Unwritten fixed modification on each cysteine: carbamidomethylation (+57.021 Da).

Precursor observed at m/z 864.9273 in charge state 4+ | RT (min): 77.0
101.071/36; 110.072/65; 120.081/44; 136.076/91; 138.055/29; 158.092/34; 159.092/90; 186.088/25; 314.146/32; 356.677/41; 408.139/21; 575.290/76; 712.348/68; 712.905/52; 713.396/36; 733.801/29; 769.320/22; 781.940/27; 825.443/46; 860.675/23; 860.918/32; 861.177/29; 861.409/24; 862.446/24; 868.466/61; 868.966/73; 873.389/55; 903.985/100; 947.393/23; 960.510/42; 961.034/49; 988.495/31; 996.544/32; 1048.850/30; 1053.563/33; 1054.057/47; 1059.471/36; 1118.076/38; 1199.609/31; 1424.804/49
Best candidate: NAQGKDQMWYEDALASSHPIILYLHGNAGTR [firm]
Modified residues: none | Chemical formula: C152H230N44O47S | Matched intensity: 77% | Taxon: Homo sapiens | Order not shown by the fragments: N1-A2, G4-M8, S16-H18, P19-L22, G26-R31
Matched peaks: y17++ 903.985; imm. Y 136.076; imm. W 159.092; y6 575.290; y16++ 13C 868.966; y7 712.348; imm. H 110.072; y16++ 868.466; b8 873.389; y13++ 712.905; y13 1424.804; y20++ 13C 1054.057; y8 825.443; y7++ 356.677; y21++ 1118.076; b9 1059.471; imm. Q 101.071; a2 158.092; y20++ 1053.563; precursor-NH3++++ 13C 860.918; b3 314.146; y22++ 1199.609; y9 988.495; b12++ 733.801; b2 186.088; precursor-NH3++++ 860.675; b13++ 769.320; int. YED 408.139

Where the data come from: Organism: Homo sapiens. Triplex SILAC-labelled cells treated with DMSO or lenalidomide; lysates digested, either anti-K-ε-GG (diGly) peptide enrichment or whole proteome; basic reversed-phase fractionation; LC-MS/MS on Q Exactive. The protease used was trypsin. Acquired with HCD fragmentation.